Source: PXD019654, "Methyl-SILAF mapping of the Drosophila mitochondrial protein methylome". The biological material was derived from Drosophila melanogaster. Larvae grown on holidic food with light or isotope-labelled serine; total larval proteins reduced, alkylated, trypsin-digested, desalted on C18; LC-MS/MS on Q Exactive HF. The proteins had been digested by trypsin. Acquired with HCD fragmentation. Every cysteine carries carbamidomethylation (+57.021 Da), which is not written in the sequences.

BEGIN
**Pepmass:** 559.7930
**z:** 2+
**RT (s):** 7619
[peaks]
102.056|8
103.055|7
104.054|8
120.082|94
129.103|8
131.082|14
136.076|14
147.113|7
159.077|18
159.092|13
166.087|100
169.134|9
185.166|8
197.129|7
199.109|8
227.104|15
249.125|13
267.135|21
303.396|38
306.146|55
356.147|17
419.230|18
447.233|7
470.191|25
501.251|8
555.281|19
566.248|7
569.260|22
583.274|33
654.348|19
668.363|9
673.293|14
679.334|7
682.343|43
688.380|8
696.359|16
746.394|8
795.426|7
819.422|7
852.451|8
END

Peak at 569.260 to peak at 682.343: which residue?
With a residue mass of 113.084, leucine or isoleucine (L/I) matches the gap of 113.083.

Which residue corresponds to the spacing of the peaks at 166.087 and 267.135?
The spacing comes out at 101.048. That corresponds to threonine (T), residue mass 101.048.

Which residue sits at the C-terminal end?
Phenylalanine, F.

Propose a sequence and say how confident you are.
1) VPEENILGTF (secure)

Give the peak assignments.
E immonium 102.056, F immonium 120.082, int GT-CO 131.082, int GT 159.077, y1+ 166.087, a2+ 169.134, b2+ 197.129, int PE-CO 199.109, int PE 227.104, y2-H2O+ 249.125, y2+ 267.135, y3-H2O+ 306.146, int PEE 356.147, y4-H2O+ 419.230, int PEEN 470.191, b5+ 569.260, int PEENI 583.274, a6+ 654.348, b6+ 682.343, int PEENIL 696.359, b7+ 795.426, b8+ 852.451

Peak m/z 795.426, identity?
Peak m/z 795.426 -> b7+: the first 7 residues (VPEENIL), charge 1+.